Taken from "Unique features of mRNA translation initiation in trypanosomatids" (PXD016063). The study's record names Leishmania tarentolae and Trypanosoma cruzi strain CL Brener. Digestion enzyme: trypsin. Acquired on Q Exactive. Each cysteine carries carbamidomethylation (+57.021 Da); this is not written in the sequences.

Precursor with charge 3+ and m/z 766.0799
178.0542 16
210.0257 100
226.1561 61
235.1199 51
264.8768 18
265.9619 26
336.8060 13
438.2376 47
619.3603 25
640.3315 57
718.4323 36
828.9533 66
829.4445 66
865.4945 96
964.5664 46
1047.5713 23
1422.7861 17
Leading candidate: TTPKPDPHANSSVVFVSPIFR
Confidence: 90%
Modifications: none
Precursor mass error: +7.3 ppm
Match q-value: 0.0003
Neutral mass: 2295.218 Da
Stretches of unproven order: P3-D6, P7-H8, A9-V13, S17-R21
Peak annotations: y7 (865.4945), y15++ (828.9533), internal PK (226.1561), b6 (640.3315), internal PH (235.1199), internal PKPD (438.2376), y8 (964.5664), y6 (718.4323), y5 (619.3603), y19++ (1047.5713), y13 (1422.7861)